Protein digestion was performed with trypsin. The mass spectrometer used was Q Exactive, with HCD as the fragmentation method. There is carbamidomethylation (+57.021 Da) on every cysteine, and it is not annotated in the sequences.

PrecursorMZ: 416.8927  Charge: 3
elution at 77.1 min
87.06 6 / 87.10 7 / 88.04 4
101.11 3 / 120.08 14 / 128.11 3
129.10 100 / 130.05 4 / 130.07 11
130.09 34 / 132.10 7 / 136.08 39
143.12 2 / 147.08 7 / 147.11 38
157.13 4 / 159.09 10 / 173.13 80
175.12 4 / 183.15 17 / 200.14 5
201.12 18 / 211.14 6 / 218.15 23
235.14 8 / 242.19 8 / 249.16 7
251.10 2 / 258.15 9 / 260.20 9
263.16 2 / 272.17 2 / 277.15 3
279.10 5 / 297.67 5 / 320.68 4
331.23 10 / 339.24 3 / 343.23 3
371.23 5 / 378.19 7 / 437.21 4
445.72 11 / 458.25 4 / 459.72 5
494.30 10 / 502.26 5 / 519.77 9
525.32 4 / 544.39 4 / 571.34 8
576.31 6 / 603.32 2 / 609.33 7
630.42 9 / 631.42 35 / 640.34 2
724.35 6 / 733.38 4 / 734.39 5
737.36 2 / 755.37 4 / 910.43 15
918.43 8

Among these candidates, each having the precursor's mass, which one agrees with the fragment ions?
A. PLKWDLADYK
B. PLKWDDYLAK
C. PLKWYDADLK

B fits best. Matched b and y ions per candidate: 12 for A, 19 for B and 10 for C.

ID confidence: very strong
What each peak is:
mz,ion
147.11,y1
218.15,y2
331.23,y3
494.30,y4
609.33,y5
724.35,y6
910.43,y7
519.77,y8^2
576.31,y9^2
211.14,b2
339.24,b3
525.32,b4
263.16,b4^2
640.34,b5
320.68,b5^2
755.37,b6
378.19,b6^2
918.43,b7
459.72,b7^2
129.10,y1-H2O
130.09,y1-NH3
200.14,y2-H2O
201.12,y2-NH3
737.36,b6-H2O
183.15,a2
242.19,int. LK
249.16,int. YL-CO
251.10,int. DY-CO
277.15,int. YL
279.10,int. DY
88.04,immonium D
101.11,immonium K
136.08,immonium Y
159.09,immonium W